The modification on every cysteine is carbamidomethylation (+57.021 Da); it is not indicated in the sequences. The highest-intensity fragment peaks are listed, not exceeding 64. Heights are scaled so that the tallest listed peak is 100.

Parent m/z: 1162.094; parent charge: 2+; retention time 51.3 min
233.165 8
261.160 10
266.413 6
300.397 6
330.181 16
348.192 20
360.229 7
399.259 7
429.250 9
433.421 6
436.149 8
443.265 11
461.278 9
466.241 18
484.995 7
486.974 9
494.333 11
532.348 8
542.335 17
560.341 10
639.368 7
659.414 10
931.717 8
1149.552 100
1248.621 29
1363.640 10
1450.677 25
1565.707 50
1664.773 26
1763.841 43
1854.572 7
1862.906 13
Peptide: LFSIVVVDSDVPQIETDSFGR (confident, 99%)
PTMs: none
Elemental formula: C104H163N25O35
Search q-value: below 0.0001
Observed mass: 2322.173 Da
Explained peaks: 233.165 = a2, 261.160 = b2, 330.181 = b3-18, 348.192 = b3, 399.259 = int SIVV, 443.265 = b4-18, 461.278 = b4, 466.241 = y4, 532.348 = a5, 542.335 = b5-18, 560.341 = b5, 659.414 = b6, 1149.552 = y10, 1248.621 = y11, 1363.640 = y12, 1450.677 = y13, 1565.707 = y14, 1664.773 = y15, 1763.841 = y16, 1862.906 = y17

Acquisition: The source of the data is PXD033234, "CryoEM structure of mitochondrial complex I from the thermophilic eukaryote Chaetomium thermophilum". Taxon: Thermochaetoides thermophila. Experimental condition: material: purified mitochondrial complex I. Digestion protease: trypsin. Precursors were fragmented using HCD; instrument: Orbitrap Fusion Lumos.